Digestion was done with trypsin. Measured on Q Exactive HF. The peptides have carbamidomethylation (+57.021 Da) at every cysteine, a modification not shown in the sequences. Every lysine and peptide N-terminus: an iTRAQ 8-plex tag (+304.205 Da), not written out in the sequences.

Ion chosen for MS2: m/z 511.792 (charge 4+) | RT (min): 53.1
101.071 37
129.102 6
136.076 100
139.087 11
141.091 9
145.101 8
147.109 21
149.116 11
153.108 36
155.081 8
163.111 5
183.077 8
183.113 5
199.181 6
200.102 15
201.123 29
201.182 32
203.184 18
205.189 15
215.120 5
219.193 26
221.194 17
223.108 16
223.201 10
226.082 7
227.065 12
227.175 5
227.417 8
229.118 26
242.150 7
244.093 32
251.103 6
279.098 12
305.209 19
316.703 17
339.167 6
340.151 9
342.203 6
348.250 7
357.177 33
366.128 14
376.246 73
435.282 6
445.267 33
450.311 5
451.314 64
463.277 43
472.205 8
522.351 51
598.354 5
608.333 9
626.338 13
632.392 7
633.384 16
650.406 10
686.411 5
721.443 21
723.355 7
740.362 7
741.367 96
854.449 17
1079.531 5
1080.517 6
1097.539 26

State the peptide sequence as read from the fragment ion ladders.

For precursor m/z 511.792 and charge 4+: neutral mass 2043.139 Da.

y series, C-terminal end first, starting from the mass of water plus a proton (19.018):
y1 451.314: +432.296 = K(+304.21)
y2 522.351: +71.037 = A
y3 650.406: +128.055 = Q
y4 721.443: +71.037 = A
MH+ minus the last y ion: 1322.70 = a stretch that the mass alone does not identify

b series, read from the N-terminus, starting from a proton (1.007):
b1 376.246: +375.239 = A with the terminal +304.21
b2 463.277: +87.031 = S
b3 626.338: +163.061 = Y
b4 741.367: +115.029 = D
b5 854.449: +113.082 = L/I
b7 1097.539: +243.090 = a gap, perhaps D + Q, or E + N, or G + W

Given the precursor mass, the b ion at 1097.539 and the y ion at 721.443 break bonds that are 226.17 apart: perhaps L/I + L/I

From these steps alone: ASYDL[gap 243.090][gap 226.17]AQAK. L = Leu or Ile.

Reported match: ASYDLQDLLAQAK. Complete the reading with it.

- QD: calculated 243.086, observed 243.090
- LL: calculated 226.168, observed 226.17
Calculated mass 2043.146 Da; observed 2043.139 Da.

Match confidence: almost certain
Fragment annotation:
136.076 → immonium Y
741.367 → b_4
376.246 → b_1
451.314 → y_1
522.351 → y_2
463.277 → b_2
101.071 → immonium Q
445.267 → b_2-18
244.093 → internal-QD
201.123 → internal-DL-28
1097.539 → b_7
229.118 → internal-DL
721.443 → y_4
305.209 → tag ion
854.449 → b_5
633.384 → y_3-17
200.102 → internal-AQ
366.128 → internal-SYD
626.338 → b_3
650.406 → y_3
608.333 → b_3-18
348.250 → a_1
723.355 → b_4-18
242.150 → internal-LQ
435.282 → a_2
227.175 → internal-LL